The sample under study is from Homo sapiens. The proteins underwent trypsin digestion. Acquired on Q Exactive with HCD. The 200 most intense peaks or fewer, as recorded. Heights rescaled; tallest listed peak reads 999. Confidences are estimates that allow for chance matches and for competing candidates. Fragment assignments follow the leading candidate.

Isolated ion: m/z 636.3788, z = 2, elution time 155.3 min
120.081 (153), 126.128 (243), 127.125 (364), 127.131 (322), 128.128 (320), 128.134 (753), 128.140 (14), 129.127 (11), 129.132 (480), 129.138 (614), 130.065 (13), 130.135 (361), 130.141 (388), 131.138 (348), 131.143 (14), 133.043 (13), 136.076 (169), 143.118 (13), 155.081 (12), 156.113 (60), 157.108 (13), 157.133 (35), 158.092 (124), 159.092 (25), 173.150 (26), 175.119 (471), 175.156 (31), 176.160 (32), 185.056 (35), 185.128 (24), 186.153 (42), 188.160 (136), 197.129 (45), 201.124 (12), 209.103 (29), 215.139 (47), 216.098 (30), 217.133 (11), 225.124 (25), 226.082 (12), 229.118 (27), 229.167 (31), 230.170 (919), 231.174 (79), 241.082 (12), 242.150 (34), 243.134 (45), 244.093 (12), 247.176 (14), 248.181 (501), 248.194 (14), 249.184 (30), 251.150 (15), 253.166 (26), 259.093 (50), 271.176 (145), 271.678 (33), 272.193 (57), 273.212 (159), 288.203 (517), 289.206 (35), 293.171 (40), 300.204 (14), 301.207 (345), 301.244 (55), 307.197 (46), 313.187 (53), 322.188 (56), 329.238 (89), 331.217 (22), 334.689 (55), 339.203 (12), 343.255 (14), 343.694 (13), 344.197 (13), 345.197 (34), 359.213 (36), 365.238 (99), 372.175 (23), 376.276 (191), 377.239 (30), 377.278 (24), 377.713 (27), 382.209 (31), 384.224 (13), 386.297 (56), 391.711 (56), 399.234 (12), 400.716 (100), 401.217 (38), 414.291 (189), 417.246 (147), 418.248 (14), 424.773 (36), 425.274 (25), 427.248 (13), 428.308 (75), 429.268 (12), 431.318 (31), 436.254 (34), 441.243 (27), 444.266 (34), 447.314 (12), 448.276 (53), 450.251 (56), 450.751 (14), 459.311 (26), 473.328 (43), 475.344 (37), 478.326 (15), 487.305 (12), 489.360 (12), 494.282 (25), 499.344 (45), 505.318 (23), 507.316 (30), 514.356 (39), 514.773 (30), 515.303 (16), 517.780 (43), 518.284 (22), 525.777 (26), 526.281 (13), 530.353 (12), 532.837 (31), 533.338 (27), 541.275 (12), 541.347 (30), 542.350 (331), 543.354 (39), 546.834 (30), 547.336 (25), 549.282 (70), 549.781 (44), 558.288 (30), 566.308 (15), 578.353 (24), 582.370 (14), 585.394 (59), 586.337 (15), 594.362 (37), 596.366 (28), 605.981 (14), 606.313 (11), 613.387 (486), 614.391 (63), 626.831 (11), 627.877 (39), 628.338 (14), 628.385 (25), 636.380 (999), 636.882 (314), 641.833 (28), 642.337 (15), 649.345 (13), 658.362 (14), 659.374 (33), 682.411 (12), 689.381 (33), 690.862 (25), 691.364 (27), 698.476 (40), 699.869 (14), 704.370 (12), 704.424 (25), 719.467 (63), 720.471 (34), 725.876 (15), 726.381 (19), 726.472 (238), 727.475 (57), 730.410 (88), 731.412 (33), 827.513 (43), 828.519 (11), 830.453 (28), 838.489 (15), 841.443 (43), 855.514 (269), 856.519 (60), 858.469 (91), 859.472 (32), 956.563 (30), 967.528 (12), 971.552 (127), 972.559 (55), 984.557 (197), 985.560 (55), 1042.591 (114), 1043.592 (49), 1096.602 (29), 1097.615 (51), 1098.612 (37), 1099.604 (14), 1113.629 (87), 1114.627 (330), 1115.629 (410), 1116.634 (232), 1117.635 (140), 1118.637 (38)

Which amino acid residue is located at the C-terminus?
Arginine (R)

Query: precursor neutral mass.
1270.743 Da, obtained as 2 × (m/z − 1.00728).

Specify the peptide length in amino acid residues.
A total of 9 residues.

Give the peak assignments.
tag reporter at 126.128, tag reporter at 127.125, tag reporter at 127.131, tag reporter at 128.128, tag reporter at 128.134, tag reporter at 128.140, tag reporter at 129.127, tag reporter at 129.132, tag reporter at 129.138, tag reporter at 130.135, tag reporter at 130.141, tag reporter at 131.138, tag reporter at 131.143, y_1-H2O+ at 157.108, internal-AL-CO at 157.133, y_1-NH3+ at 158.092, y_1+ at 175.119, internal-AL at 185.128, internal-LE-CO at 215.139, internal-LE-H2O at 225.124, whole tag at 230.170, whole tag 13C at 231.174, internal-EE-H2O at 241.082, internal-LQ at 242.150, internal-LE at 243.134, internal-EE at 259.093, y_2-NH3+ at 271.176, a_1+ at 273.212, y_2+ at 288.203, y_2+ 13C at 289.206, b_1+ at 301.207, internal-LQA at 313.187, internal-LEE at 372.175, a_2+ at 386.297, y_3-H2O+ at 399.234, b_2+ at 414.291, y_3+ at 417.246, y_3+ 13C at 418.248, a_3+ at 514.356, b_3+ at 542.350, b_3+ 13C at 543.354, a_4+ at 585.394, b_4-NH3+ at 596.366, b_4+ at 613.387, b_4+ 13C at 614.391, precursor++ at 636.380, precursor++ 13C at 636.882, y_5+ at 659.374, a_5+ at 698.476, b_5+ at 726.472, b_5+ 13C at 727.475, y_6+ at 730.410, y_6+ 13C at 731.412, b_6-NH3+ at 838.489, y_7-NH3+ at 841.443, b_6+ at 855.514, b_6+ 13C at 856.519, y_7+ at 858.469, y_7+ 13C at 859.472, a_7+ at 956.563, b_7-NH3+ at 967.528, y_8+ at 971.552, y_8+ 13C at 972.559, b_7+ at 984.557, b_7+ 13C at 985.560

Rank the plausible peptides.
[+229.1629]-ALQALEELR, probability 99%

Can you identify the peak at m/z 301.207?
Peak m/z 301.207 -> b_1+: the first residue (A), charge 1+.

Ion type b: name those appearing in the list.
b1, b2, b3, b4, b5, b6 and b7.